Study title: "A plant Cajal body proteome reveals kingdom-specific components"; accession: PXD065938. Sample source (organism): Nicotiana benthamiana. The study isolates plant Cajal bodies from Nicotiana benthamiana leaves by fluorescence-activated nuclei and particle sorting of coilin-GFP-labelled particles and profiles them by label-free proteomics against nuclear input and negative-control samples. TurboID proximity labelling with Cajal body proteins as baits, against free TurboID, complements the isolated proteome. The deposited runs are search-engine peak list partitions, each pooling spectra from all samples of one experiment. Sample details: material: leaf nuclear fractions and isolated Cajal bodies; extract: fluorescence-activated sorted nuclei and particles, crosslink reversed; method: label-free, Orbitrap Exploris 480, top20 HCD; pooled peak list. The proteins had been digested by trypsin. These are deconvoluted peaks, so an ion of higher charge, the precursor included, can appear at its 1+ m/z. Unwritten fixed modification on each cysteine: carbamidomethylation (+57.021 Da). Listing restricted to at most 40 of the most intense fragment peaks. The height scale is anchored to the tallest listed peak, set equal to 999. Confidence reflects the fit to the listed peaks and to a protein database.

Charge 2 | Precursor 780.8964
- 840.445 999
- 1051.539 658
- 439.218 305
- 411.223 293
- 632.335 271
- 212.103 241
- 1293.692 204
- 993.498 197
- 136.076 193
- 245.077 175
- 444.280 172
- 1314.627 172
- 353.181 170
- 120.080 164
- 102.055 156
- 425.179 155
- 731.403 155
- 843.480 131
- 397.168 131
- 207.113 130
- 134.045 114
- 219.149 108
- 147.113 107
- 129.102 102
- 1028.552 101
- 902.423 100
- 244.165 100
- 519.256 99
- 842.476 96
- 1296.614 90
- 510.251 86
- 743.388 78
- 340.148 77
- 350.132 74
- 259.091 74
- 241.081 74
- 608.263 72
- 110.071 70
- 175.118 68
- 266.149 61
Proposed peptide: (-17.03)-QIDVAPNPPSDPTVK [99%]
Mods: cyclisation to pyroglutamate on the N-terminus; Formula: C69H109N17O24; Bond coverage: 7 of 14; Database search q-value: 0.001; Precursor neutral mass: 1559.778 Da
Identified fragments: 129.102 -> y1-H2O, 147.113 -> y1, 207.113 -> b2-H2O, 340.148 -> b3, 397.168 -> internal PPSD, 411.223 -> a4, 439.218 -> b4, 444.280 -> y4, 510.251 -> b5, 608.263 -> internal PNPPSD, 743.388 -> y7, 840.445 -> y8, 1051.539 -> y10